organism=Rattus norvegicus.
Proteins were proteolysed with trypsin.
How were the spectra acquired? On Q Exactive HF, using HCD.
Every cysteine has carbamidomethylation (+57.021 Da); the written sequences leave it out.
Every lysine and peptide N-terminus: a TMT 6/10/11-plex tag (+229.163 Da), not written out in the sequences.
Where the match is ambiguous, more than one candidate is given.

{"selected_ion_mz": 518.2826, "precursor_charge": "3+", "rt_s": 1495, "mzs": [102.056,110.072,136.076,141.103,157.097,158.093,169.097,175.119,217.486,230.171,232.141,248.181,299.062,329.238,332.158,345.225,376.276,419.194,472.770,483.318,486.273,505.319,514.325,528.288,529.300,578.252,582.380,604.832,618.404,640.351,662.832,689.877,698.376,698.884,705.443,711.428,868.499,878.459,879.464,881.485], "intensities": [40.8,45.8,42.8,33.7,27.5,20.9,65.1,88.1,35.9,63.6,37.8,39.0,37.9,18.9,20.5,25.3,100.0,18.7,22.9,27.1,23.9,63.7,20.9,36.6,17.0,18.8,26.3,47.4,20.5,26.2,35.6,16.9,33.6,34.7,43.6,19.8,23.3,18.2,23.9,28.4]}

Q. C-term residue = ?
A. R, that is, arginine.

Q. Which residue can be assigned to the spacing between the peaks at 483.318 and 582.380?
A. Between the peaks lies a gap of 99.062, matching valine (V), for which the residue mass is 99.068.

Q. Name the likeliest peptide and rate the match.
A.
- VPGVENAEGPAQR (very strong)

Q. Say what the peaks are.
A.
ion	m/z
Imm-E	102.056
y(1)-NH3	158.093
y(1)	175.119
intact tag	230.171
b(1)	329.238
b(3)	483.318
y(5)	528.288
b(4)	582.380
b(5)	711.428
b(7)-NH3	879.464